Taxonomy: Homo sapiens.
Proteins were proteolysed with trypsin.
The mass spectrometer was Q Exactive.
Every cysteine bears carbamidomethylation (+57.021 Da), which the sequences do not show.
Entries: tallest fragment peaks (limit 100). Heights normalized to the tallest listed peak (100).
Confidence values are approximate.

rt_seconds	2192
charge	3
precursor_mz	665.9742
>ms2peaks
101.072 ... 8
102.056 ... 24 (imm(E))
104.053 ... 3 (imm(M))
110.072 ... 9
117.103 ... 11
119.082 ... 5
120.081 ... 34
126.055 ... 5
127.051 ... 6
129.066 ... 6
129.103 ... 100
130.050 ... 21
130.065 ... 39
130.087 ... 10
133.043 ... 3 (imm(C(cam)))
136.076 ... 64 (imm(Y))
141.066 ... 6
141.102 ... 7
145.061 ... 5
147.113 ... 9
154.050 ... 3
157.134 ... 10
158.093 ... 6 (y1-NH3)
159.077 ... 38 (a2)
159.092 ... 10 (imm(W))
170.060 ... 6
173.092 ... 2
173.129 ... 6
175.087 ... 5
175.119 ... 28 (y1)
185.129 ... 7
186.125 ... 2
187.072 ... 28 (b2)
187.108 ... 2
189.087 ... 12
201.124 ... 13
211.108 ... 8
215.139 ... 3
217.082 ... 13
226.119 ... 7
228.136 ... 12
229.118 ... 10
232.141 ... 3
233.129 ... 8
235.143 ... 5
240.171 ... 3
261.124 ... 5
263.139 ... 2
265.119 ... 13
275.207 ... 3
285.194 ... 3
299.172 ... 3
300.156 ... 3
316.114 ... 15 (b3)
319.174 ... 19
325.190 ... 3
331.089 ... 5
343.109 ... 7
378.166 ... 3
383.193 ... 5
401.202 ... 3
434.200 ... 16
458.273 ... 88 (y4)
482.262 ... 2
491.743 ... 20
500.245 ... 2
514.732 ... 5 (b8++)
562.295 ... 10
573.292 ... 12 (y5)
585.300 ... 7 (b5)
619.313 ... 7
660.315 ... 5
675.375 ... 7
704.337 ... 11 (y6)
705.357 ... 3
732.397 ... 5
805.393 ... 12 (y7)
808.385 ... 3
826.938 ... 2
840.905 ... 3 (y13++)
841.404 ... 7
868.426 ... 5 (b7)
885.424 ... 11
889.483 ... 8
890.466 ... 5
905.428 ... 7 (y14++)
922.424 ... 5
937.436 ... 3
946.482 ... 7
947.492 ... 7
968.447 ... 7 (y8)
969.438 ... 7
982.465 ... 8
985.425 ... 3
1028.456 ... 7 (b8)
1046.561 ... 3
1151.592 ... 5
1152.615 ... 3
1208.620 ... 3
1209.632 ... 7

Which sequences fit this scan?
1. DAEIRPWCYTMDPSVR | 0.99

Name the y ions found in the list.
y1, y4, y5, y6, y7, y8, y13 and y14.